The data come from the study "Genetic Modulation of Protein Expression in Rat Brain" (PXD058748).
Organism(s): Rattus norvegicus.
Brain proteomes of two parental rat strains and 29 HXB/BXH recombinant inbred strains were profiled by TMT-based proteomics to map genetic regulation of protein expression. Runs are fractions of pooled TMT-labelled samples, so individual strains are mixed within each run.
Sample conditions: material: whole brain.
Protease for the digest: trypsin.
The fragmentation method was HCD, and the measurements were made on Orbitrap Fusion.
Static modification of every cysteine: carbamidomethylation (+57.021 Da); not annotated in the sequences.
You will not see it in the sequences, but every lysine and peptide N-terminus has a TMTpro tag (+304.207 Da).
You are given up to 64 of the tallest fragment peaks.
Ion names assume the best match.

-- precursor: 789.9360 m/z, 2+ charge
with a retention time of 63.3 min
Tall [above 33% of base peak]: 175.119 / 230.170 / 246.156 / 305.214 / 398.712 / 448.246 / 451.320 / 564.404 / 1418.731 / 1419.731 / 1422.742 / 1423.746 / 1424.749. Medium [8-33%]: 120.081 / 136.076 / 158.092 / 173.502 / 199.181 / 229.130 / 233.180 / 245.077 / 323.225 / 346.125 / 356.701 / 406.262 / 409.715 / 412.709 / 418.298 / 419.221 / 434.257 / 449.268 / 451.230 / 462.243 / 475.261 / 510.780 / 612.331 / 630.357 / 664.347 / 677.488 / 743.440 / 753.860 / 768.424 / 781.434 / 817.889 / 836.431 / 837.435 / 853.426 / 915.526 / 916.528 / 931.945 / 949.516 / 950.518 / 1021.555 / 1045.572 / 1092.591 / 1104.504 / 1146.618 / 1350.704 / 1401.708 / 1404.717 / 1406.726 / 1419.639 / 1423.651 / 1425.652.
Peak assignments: 175.119 y1; 246.156 y2; 630.357 y6; 743.440 y7; 915.526 y9; 434.257 b1; 664.347 b3; 836.431 b5; 949.516 b6; 158.092 y1-NH3; 229.130 y2-NH3; 406.262 a1; 305.214 intact tag; 950.518 b6 iso1
Proposed peptides:
1. ETETALAALEAR	very strong
Precursor mass error: -0.7 ppm | Matched intensity: 21% | Bonds covered: 6 of 11 | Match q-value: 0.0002 | Measured neutral mass: 1577.857 Da